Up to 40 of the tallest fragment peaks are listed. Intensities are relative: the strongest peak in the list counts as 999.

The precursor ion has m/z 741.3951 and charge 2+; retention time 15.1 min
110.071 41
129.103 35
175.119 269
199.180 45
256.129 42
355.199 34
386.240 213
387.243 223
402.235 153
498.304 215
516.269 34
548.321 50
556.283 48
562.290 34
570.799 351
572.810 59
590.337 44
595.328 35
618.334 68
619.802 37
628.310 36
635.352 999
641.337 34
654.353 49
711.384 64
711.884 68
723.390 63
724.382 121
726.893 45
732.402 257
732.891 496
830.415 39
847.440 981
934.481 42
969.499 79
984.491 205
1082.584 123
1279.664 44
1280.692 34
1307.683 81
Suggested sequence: LIDRHPDSPLYR, very high
Mods: none
Formula: C66H104N20O19
Calculated monoisotopic mass: 1480.7787 Da
Bond coverage: 10 of 11
Protein: Tetratricopeptide TPR_2 repeat protein (Amuc_0610, B2UPH0)
What each peak is: 110.071 = imm(H); 175.119 = y1; 199.180 = a2; 498.304 = b4; 516.269 = b9++; 548.321 = y4; 562.290 = y9-NH3++; 570.799 = y9++; 572.810 = b10++; 618.334 = b5-NH3; 619.802 = y10-NH3++; 628.310 = y10++; 635.352 = b5; 654.353 = b11++; 732.402 = b6; 732.891 = p-NH3++; 830.415 = b7-NH3; 847.440 = b7; 934.481 = b8; 984.491 = y8; 1307.683 = b11

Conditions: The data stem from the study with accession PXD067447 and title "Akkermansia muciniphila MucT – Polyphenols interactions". This one is from Akkermansia muciniphila ATCC BAA-835. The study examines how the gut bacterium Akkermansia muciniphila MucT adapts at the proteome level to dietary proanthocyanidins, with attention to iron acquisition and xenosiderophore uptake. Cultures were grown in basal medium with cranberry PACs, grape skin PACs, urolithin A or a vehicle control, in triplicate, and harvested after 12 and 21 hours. Sample conditions: strain: MucT (ATCC BAA-835); material: cells; medium: basal medium; treatment: vehicle control; time: 21 h. Digestion was done with trypsin. The mass spectrometer used was Orbitrap Exploris 480, with HCD as the fragmentation method.